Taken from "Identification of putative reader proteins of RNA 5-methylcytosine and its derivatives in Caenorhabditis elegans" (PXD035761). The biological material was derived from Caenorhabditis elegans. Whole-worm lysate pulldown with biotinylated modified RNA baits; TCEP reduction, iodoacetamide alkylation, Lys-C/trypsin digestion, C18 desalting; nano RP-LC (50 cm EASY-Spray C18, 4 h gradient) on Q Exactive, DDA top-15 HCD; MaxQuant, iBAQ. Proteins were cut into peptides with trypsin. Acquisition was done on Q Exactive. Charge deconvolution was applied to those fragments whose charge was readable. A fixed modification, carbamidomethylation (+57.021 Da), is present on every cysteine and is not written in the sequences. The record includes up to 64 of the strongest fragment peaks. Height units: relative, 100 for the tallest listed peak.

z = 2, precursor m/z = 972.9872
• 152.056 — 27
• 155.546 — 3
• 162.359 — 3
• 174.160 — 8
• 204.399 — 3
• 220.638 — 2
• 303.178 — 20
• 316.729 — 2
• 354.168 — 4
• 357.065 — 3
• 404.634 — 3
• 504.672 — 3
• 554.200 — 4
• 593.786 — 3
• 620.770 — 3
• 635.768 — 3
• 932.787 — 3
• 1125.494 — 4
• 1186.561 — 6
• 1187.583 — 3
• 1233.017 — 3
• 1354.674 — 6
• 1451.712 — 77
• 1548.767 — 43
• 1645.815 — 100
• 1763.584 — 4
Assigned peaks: [(303.18, "y(2)"), (1186.56, "y(11)"), (593.79, "y(11)²⁺"), (1354.67, "y(13)"), (1451.71, "y(14)"), (1548.77, "y(15)"), (1645.82, "y(16)")]
Peptide: ADLPPPPAPPSLSESADQR
Est. probability: 0.90
Calculated monoisotopic mass: 1943.9589 Da; Explained intensity: 75%; Bonds covered: 6 of 18; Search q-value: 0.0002; Precursor neutral mass: 1943.960 Da; Residues the ladder does not order: A1-L3, P7-A8, P9-D17, Q18-R19